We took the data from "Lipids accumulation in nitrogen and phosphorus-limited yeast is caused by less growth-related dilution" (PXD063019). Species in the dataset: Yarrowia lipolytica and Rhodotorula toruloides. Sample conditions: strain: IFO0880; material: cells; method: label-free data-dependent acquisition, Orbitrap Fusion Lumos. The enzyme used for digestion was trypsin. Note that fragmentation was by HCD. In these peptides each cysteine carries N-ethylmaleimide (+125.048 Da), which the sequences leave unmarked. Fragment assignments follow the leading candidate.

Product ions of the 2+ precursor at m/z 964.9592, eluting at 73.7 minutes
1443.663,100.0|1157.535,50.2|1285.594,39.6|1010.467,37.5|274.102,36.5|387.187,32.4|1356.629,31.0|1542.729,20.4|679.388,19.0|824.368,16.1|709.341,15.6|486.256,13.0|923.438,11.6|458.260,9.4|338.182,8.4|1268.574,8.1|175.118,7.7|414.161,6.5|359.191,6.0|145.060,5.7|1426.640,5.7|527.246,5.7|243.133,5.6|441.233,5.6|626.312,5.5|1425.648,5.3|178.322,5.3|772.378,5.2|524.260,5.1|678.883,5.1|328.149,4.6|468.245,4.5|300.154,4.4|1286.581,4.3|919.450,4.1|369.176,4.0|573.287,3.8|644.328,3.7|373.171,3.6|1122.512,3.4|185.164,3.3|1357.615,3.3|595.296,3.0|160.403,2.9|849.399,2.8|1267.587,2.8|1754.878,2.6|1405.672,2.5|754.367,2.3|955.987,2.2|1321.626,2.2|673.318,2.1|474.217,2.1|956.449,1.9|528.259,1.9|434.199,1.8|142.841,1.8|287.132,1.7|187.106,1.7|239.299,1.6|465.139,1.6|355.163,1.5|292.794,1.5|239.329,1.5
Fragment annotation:
145.060	b2
175.118	y1
187.106	int(VS)
243.133	int(EL)
274.102	b3
287.132	int(SAQ)
300.154	int(GEL)
338.182	y2
359.191	a4
369.176	b4-H2O
387.187	b4
458.260	a5
468.245	b5-H2O
486.256	b5
524.260	y3
573.287	b6
595.296	y4
626.312	b7-H2O
644.328	b7
709.341	y5
754.367	b8-H2O
772.378	b8
824.368	y6
919.450	b9
923.438	y7
956.449	prec-NH3^2+
1010.467	y8
1157.535	y9
1267.587	y10-H2O
1268.574	y10-NH3
1285.594	y10
1356.629	y11
1425.648	y12-H2O
1426.640	y12-NH3
1443.663	y12
1542.729	y13
Assignment: SGELVSAQFSVDNAWYR
Estimated confidence: secure, 99%
Matched intensity: 84%; Backbone bonds with an ion: 15 of 16; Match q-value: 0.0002; Precursor neutral mass: 1927.904 Da